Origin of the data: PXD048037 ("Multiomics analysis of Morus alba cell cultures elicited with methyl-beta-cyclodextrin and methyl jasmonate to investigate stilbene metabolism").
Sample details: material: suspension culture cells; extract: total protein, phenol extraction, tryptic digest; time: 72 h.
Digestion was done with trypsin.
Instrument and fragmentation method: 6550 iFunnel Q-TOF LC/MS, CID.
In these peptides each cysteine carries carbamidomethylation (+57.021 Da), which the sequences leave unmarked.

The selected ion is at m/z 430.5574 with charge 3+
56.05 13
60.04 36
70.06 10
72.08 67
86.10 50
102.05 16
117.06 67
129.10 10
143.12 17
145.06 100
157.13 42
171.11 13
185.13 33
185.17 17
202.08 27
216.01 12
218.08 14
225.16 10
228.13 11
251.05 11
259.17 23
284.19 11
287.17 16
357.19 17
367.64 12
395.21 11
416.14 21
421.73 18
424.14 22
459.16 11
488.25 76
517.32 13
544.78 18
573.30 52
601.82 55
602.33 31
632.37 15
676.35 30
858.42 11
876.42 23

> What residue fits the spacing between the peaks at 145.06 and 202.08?
Gap of 57.02 observed, consistent with residue mass 57.02 for glycine (G).

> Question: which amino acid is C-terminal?
It is lysine (K).

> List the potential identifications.
1. SGGLVEDDEKLK (firm)

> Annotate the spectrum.
60.04 = a1, 72.08 = imm(V), 86.10 = imm(L/I), 102.05 = imm(E), 117.06 = a2, 129.10 = y1-H2O, 145.06 = b2, 202.08 = b3, 228.13 = internal-GGL, 259.17 = y4 2+, 488.25 = y8 2+, 517.32 = y4, 544.78 = y9 2+, 573.30 = y10 2+, 601.82 = y11 2+, 632.37 = y5, 858.42 = y7-H2O, 876.42 = y7

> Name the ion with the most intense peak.
The annotation at m/z 145.06 is b2, which stands for the first 2 residues (SG), charge 1+.

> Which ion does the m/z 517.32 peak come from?
Assignment for m/z 517.32: y4, i.e. the last 4 residues (EKLK), charge 1+.

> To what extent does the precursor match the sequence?
Computed m/z 430.5576, giving -0.5 ppm error.